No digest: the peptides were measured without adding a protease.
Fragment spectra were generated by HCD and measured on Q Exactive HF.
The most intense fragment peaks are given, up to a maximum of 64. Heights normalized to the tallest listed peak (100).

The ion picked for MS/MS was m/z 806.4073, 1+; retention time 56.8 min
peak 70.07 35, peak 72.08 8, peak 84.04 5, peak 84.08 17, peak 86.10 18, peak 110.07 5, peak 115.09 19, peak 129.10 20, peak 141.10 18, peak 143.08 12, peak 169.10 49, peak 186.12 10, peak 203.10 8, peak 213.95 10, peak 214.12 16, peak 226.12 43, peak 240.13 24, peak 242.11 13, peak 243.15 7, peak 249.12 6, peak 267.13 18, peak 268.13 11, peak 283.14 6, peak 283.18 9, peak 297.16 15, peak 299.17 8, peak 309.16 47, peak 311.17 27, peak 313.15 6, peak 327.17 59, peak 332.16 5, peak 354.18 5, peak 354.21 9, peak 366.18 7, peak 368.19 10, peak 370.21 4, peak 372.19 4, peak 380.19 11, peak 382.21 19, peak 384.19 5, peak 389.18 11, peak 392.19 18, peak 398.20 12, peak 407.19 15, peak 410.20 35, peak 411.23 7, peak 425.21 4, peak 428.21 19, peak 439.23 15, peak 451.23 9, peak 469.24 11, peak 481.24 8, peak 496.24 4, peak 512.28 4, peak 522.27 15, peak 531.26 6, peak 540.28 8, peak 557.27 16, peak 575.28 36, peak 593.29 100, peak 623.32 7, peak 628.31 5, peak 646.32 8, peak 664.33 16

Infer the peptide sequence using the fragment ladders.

Since the precursor at m/z 806.4073 has charge 1+, its neutral mass is 805.400 Da.

y ladder as read from the C-terminus, with water plus a proton (19.018) as the base:
y2 267.13: +248.11 = a gap that may be F + T (this step gives no order)
y4 425.21: +158.08 = a gap that may be A + S, or G + T (this step gives no order)
y5 496.24: +71.03 = A
y6 593.29: +97.05 = P
y7 664.33: +71.04 = A
Intact peptide (MH+) less the final y ion: 142.08 = a gap consistent with A + A

b series, N-terminal end first, starting from the mass of a proton (1.007):
b2 143.08: +142.07 = a gap consistent with A + A
b3 214.12: +71.04 = A
b4 311.17: +97.05 = P
b5 382.21: +71.04 = A
b6 439.23: +57.02 = G
b7 540.28: +101.05 = T
Last b ion to MH+ minus water: 248.12 = a gap that may be F + T (this step gives no order)

So far the sequence reads <142.07>APAGT<248.11>, with masses in place of the unread parts.

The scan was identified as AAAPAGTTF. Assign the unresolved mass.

AA weighs 142.074, for the gap of 142.07.
TF weighs 248.116, for the gap of 248.11.
Its calculated mass is 805.397 Da, and the precursor gives 805.400.

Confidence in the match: almost certain
Peak identities: y2 (267.13) | y4 (425.21) | y5 (496.24) | y6 (593.29) | y7 (664.33) | b2 (143.08) | b3 (214.12) | b4 (311.17) | b5 (382.21) | b6 (439.23) | b7 (540.28) | y2-H2O (249.12) | y4-H2O (407.19) | y6-H2O (575.28) | y7-H2O (646.32) | b7-H2O (522.27) | b8-H2O (623.32) | a2 (115.09) | a3 (186.12) | a4 (283.18) | a5 (354.21) | a6 (411.23) | a7 (512.28) | PAG internal (226.12) | AAP internal (240.13) | APAG internal (297.16) | PAGT internal (327.17) | PAGTT internal (428.21) | imm P (70.07)